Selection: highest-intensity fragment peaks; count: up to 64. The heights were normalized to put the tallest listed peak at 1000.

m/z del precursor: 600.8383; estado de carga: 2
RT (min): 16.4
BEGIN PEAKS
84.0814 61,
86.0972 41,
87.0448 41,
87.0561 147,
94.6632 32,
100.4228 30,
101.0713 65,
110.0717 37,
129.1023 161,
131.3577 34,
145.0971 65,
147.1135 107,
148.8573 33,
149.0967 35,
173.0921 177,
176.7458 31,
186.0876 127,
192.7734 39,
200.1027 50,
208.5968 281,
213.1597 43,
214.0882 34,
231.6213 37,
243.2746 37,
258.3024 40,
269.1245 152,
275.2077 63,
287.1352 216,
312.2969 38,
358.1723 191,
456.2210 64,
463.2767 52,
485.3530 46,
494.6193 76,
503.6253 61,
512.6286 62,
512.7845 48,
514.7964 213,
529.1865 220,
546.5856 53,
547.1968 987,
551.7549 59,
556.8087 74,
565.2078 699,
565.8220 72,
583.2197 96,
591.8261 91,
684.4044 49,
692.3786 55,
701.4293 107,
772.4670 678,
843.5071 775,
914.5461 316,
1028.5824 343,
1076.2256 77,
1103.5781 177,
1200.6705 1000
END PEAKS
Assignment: ATNAAAQNAIKK
Estimated probability: 99%
Modifications: none | Precursor mass error: -0.2 ppm | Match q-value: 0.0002 | Observed mass: 1199.662 Da | Residues the ladder does not order: A1-T2, Q7-I10
Peak annotations: immonium K-NH3 84.0814, immonium L/I 86.0972, immonium N 87.0561, immonium Q 101.0713, y1-H2O 129.1023, a2 145.0971, y1 147.1135, b2 173.0921, internal NA 186.0876, internal AQ 200.1027, b3-H2O 269.1245, y2 275.2077, b3 287.1352, b4 358.1723, y10^2+ 514.7964, y11-NH3^2+ 556.8087, y6-NH3 684.4044, y6 701.4293, y7 772.4670, y8 843.5071, y9 914.5461, y10 1028.5824, prec 1200.6705

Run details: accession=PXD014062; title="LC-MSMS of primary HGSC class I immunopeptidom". The sample under study is from Homo sapiens. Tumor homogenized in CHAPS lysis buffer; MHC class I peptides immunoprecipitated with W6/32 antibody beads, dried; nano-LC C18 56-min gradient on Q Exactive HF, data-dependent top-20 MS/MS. Sample details: material: ovarian tumor tissue; clinical group: high-grade serous ovarian carcinoma; extract: MHC class I immunoprecipitated peptides (W6/32). The peptides were not produced by a protease digestion step. These spectra were measured on Q Exactive HF.